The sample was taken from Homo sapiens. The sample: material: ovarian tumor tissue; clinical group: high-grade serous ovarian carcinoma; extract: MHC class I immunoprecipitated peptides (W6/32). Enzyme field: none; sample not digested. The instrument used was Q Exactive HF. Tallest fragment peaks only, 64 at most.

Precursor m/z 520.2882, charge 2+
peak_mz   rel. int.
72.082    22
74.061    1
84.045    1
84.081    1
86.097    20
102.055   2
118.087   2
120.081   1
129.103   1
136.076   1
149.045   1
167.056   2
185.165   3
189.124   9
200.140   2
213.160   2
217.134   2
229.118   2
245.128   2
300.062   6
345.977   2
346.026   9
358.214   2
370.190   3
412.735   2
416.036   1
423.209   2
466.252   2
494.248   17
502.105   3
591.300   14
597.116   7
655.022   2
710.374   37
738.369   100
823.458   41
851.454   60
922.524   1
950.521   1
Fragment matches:
m/z 189.12: y2+ +VA
m/z 423.21: b3+ +REH
m/z 494.25: b4+ +A
m/z 591.30: b5+ +P
m/z 738.37: b6+ +F
m/z 851.45: b7+ +L
m/z 950.52: b8+ +V
m/z 466.25: a4+
m/z 710.37: a6+
m/z 823.46: a7+
m/z 922.52: a8+
m/z 185.17: int. LV-CO
m/z 213.16: int. LV
m/z 217.13: int. PF-CO
m/z 245.13: int. PF
m/z 358.21: int. PFL
m/z 72.08: Imm-V
m/z 84.05: Imm-E-H2O
m/z 86.10: Imm-L/I
m/z 102.06: Imm-E
m/z 120.08: Imm-F
Best candidate: REHAPFLVA
P(correct): 0.99
Modifications: none
Formula: C48H74N14O12
Calculated mass: 1038.5611 Da
Precursor mass error: +0.8 ppm
Bonds covered: 6 of 8
Source protein: Patatin-like phospholipase domain-containing protein 2 (PNPLA2, Q96AD5)
Organism: Homo sapiens
Neutral mass: 1038.562 Da
Order taken from the database: R1-H3